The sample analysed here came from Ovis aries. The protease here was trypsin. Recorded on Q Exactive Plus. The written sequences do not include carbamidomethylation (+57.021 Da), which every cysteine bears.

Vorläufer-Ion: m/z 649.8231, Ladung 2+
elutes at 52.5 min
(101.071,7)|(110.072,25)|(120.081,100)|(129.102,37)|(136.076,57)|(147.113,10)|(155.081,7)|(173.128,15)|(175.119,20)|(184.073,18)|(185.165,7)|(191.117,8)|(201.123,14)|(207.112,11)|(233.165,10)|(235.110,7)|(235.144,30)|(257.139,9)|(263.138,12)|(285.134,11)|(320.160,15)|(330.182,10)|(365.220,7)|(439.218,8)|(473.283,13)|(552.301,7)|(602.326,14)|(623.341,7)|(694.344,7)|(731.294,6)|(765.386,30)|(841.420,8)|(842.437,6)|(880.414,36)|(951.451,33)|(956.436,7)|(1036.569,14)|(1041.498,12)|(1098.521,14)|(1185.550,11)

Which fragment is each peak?
101.071 imm. Q, 120.081 imm. F, 136.076 imm. Y, 173.128 a2, 175.119 y1, 201.123 b2, 207.112 int. SF-CO, 235.110 int. SF, 330.182 b3-H2O, 473.283 y4, 602.326 y5, 765.386 y6, 880.414 y7, 951.451 y8, 1098.521 y9, 1185.550 y10

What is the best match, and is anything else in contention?
1) LSFADYEQAVR (99%)

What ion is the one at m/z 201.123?
The m/z 201.123 peak is b2, meaning the first 2 residues (LS), charge 1+.